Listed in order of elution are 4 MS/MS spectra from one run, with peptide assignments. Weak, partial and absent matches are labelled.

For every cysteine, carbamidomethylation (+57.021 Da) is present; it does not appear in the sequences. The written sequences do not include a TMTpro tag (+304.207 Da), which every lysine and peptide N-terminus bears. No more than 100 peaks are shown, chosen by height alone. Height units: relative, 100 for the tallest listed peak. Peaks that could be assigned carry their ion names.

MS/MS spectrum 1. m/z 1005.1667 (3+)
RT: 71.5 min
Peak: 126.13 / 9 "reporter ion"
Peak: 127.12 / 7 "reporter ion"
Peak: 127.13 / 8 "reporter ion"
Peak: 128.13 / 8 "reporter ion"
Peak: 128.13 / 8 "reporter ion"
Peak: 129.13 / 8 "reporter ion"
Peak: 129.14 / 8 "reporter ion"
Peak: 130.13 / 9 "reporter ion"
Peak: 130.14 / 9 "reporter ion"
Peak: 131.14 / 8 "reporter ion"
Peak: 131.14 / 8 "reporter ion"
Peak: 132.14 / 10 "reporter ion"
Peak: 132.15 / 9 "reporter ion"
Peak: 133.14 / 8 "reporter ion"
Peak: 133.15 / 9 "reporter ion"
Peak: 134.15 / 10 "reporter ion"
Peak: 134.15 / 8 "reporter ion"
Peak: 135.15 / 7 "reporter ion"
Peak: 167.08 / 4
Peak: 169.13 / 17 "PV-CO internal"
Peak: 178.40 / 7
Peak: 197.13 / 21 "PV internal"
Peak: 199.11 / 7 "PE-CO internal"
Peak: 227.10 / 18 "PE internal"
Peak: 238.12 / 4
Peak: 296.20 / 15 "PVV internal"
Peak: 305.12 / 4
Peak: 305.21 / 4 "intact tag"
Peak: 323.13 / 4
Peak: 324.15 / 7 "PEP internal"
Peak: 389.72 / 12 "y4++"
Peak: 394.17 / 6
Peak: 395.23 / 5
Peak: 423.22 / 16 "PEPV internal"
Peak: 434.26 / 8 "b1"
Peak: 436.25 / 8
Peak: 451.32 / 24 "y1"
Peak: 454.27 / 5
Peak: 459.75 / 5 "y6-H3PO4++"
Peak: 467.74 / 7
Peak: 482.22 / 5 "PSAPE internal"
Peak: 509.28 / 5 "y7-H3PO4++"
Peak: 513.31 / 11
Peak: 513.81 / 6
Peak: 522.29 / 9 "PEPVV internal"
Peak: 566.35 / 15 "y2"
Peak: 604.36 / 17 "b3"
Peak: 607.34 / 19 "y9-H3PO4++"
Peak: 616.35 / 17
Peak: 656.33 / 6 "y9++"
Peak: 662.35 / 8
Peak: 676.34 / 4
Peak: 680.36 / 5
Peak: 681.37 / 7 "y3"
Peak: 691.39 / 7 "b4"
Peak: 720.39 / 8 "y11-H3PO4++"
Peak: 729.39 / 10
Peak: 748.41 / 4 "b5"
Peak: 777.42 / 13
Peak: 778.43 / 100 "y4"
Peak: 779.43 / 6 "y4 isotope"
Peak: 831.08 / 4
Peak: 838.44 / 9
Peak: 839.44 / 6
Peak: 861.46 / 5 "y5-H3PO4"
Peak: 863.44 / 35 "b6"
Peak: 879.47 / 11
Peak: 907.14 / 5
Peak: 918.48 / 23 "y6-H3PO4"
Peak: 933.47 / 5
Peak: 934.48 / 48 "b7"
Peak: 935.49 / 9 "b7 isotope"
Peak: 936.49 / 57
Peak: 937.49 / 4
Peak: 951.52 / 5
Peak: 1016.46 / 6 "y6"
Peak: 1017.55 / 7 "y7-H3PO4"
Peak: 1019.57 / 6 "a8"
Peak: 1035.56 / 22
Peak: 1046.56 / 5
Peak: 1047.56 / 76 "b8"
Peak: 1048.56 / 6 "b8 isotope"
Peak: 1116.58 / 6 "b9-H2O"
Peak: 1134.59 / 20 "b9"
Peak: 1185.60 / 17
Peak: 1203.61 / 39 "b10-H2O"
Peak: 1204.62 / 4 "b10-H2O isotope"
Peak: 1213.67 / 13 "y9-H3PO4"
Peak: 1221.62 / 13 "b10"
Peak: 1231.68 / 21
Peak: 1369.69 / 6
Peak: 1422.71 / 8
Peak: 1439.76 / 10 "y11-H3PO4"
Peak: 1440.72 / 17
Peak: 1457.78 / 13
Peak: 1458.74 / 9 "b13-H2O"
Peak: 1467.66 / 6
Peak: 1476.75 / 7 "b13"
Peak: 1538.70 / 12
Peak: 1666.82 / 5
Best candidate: EGLSGDALSSPSAPEPVVGT[+79.9663]PDDK
Estimated confidence: 95%
Lower-ranked matches: none close
Chemical formula: C114[13C]14H208N27[15N]4O49P | Theoretical neutral mass: 3012.4826 Da | Observed mass: 3012.478 Da | Order taken from the database: G2-L3, P11-A13, P14-E15, P16-V18, G19-T20

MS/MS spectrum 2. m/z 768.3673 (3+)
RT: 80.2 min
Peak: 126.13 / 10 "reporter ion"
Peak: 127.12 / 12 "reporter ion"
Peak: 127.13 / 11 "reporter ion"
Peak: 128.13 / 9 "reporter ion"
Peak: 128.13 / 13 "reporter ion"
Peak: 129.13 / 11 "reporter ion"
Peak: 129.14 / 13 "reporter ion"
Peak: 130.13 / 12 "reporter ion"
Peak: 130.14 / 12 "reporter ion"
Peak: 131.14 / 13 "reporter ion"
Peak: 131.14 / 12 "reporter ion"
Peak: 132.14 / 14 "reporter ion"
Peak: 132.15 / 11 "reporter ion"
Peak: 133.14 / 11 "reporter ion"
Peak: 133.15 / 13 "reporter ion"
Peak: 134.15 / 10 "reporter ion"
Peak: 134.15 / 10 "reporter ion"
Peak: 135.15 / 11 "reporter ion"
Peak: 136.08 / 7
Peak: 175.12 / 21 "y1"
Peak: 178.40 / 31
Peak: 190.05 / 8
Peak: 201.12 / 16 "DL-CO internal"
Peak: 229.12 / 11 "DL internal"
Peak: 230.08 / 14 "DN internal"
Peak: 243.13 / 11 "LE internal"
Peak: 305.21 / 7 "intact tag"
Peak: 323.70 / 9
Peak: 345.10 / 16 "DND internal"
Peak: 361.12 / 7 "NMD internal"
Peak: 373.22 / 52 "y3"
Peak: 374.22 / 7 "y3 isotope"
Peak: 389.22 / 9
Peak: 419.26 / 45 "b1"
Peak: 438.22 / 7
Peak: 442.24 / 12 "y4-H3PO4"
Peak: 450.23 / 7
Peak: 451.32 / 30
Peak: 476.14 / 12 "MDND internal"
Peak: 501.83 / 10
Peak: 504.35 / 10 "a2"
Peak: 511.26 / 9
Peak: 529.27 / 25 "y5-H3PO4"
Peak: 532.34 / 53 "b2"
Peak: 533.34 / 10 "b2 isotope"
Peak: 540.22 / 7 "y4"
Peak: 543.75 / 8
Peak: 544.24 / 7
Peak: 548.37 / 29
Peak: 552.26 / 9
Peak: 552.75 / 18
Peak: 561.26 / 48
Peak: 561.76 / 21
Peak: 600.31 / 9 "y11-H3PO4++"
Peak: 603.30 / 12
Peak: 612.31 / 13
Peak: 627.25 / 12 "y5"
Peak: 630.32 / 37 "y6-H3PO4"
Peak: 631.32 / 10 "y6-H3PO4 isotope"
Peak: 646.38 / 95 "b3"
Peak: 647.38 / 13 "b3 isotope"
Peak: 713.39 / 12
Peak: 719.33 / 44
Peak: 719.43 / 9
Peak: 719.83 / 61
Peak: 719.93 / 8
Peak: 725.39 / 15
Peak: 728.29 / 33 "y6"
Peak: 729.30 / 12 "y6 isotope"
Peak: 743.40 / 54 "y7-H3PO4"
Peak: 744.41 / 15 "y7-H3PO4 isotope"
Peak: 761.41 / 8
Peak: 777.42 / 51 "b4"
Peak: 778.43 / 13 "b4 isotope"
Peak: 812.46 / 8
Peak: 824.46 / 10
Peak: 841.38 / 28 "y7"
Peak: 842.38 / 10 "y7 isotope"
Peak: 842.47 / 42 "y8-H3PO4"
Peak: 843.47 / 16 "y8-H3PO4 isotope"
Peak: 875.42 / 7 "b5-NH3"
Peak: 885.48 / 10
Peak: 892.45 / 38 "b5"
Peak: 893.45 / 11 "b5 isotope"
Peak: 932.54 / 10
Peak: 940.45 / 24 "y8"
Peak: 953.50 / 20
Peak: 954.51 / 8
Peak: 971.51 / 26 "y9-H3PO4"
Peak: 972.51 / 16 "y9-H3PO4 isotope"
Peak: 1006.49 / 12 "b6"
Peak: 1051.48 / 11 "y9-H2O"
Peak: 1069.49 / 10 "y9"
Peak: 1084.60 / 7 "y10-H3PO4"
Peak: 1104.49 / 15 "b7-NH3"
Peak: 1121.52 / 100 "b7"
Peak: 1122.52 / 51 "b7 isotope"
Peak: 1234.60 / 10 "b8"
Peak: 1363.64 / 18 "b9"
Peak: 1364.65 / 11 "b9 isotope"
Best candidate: NINMDNDLEVLTSS[+79.9663]PTR
Estimated confidence: 99%
Lower-ranked matches: none close
Chemical formula: C86[13C]7H157N24[15N]2O37PS | Theoretical neutral mass: 2302.0837 Da | Observed mass: 2302.080 Da | Order taken from the database: P15-T16

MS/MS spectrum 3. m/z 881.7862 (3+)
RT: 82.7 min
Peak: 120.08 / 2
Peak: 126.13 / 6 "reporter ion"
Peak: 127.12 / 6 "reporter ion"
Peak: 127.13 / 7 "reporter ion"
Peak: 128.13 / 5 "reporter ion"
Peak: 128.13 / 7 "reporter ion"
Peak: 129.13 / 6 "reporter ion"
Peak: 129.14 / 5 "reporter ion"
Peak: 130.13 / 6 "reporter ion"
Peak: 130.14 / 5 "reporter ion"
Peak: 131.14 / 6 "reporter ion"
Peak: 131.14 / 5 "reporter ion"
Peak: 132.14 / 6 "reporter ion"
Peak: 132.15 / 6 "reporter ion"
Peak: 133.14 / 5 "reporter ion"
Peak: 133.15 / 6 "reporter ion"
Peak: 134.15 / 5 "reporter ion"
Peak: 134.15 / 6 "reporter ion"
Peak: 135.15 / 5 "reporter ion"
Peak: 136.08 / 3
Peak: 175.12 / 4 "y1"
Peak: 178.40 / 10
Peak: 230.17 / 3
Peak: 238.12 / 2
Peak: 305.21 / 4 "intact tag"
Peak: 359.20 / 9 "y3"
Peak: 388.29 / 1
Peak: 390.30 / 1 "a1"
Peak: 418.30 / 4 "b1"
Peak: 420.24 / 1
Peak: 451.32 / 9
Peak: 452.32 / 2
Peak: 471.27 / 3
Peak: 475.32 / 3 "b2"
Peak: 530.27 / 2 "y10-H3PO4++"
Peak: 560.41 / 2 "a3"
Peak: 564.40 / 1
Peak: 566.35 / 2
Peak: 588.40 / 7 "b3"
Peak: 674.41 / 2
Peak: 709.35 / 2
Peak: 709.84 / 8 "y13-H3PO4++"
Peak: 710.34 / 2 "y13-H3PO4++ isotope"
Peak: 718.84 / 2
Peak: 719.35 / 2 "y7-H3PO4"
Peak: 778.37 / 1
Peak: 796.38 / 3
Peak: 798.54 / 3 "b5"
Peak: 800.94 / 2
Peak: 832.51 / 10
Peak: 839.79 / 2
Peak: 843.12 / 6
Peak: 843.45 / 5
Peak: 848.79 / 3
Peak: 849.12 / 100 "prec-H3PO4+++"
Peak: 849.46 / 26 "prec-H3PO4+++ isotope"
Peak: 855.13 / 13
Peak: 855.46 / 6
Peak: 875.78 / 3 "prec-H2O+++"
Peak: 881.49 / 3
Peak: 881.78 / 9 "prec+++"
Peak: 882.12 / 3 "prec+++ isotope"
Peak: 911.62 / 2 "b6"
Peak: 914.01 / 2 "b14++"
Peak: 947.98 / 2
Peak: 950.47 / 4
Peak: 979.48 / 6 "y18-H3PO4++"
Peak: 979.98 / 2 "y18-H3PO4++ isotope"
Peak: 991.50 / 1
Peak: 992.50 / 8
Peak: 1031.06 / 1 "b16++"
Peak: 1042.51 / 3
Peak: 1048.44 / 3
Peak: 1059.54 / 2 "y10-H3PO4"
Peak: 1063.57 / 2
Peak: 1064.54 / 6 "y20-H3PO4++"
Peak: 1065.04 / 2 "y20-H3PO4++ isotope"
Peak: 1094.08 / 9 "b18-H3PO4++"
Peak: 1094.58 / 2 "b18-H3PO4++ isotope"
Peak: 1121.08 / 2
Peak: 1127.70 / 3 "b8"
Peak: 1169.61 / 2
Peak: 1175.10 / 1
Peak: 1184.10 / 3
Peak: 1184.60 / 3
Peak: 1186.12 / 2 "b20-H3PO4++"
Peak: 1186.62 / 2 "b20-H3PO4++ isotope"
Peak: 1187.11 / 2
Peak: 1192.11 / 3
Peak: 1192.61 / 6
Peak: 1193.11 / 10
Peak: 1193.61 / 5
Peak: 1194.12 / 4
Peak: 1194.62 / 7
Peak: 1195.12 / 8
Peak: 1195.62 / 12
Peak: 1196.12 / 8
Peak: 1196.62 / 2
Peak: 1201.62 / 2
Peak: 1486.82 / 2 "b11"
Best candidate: LGLPLLTDCAQPSRPHGS[+79.9663]PSR
Estimated confidence: 99%
Lower-ranked matches: none close
Chemical formula: C104[13C]7H185N32[15N]2O36PS | Theoretical neutral mass: 2642.3325 Da | Observed mass: 2642.337 Da | Order taken from the database: P4-L5, T7-D8, C9-Q11, P12-R14, P15-H16, G17-S18, P19-S20

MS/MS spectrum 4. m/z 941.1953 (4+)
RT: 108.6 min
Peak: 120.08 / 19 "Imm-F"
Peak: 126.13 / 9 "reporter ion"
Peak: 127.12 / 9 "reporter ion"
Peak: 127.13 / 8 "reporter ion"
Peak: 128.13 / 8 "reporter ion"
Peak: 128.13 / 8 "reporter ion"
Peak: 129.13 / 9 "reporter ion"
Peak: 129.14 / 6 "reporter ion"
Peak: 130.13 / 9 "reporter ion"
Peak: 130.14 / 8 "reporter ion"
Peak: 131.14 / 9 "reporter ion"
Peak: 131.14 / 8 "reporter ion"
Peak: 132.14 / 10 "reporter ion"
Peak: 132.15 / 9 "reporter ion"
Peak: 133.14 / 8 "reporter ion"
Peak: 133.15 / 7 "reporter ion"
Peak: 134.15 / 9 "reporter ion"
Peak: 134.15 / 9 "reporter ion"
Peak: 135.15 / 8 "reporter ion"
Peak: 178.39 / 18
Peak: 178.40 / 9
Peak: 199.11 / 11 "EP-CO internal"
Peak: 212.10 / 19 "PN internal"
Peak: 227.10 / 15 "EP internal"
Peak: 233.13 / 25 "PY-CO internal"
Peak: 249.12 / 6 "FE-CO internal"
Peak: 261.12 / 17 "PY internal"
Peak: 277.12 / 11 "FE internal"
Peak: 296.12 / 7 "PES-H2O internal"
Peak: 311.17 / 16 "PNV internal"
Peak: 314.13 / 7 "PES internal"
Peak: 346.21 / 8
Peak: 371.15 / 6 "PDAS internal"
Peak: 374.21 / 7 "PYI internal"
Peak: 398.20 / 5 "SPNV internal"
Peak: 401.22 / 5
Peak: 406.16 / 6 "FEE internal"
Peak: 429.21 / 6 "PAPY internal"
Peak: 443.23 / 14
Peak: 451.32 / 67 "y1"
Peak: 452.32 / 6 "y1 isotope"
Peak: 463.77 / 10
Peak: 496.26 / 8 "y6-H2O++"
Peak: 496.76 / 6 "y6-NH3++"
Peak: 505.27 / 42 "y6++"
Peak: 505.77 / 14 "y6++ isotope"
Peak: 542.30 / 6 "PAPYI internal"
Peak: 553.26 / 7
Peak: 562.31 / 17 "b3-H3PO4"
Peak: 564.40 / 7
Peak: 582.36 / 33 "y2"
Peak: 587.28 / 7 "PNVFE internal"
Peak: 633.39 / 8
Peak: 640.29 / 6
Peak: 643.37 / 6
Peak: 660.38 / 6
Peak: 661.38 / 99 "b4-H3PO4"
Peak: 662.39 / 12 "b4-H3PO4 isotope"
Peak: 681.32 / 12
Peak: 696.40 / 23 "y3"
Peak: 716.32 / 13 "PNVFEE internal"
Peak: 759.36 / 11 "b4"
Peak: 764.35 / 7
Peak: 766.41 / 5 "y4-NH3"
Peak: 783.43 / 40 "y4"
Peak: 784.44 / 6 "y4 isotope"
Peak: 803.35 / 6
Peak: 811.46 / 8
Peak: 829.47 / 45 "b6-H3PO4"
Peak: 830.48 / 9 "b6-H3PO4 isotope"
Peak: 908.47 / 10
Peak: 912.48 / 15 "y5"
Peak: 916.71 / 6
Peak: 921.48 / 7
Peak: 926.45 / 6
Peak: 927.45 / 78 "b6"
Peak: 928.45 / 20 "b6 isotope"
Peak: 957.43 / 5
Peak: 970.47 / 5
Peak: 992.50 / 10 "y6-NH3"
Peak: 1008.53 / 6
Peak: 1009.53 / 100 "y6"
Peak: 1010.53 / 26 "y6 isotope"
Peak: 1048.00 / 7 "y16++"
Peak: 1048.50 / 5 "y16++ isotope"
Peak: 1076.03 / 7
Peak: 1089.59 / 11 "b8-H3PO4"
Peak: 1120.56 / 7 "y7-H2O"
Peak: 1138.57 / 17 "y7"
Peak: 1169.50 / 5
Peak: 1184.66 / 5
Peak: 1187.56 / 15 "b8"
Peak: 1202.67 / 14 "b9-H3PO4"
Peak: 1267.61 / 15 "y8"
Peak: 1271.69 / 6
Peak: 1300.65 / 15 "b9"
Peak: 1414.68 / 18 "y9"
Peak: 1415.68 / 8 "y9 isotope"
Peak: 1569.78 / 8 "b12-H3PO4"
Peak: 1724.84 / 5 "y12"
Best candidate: STS[+79.9663]VPAPYISVT[+79.9663]PDASPNVFEEPESNMK
Estimated confidence: 50%
Lower-ranked matches: STS[+79.9663]VPAPYIS[+79.9663]VTPDASPNVFEEPESNMK (35%)
Localization is not certain.
Observed mass: 3760.752 Da

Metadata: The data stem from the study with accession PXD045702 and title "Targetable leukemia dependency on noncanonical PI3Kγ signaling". Source organism: Homo sapiens. Sample conditions: extract: phosphopeptide enrichment (Fe-NTA). The digest was prepared with trypsin. Note that the data were acquired on Orbitrap Fusion Lumos with HCD fragmentation.